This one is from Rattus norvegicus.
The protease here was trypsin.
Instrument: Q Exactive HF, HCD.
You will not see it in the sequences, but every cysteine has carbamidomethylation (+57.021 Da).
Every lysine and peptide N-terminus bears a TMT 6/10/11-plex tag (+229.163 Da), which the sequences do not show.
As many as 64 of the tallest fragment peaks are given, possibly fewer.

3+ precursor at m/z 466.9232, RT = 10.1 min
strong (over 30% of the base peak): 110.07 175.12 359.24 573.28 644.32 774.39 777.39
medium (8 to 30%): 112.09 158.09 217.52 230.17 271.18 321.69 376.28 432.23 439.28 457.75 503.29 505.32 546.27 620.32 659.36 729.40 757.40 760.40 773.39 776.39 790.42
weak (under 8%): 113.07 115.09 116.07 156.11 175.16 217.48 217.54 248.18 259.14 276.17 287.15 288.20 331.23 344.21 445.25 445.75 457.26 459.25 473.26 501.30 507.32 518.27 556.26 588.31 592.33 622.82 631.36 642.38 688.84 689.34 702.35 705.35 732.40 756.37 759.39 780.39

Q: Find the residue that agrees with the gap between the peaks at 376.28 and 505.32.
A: With a residue mass of 129.04, glutamate (E) matches the gap of 129.04.

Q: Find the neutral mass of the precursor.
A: Neutral mass: 1397.748 Da; formula: (m/z − 1.00728) × 3.

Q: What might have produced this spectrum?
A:
* ENFHHEK [good, 95%]

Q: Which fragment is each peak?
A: H immonium = 110.07, cleaved tag = 230.17, y3++ = 321.69, y2 = 505.32, b3 = 620.32, y1 = 376.28, y3 = 642.38, a3 = 592.33, b2 = 473.26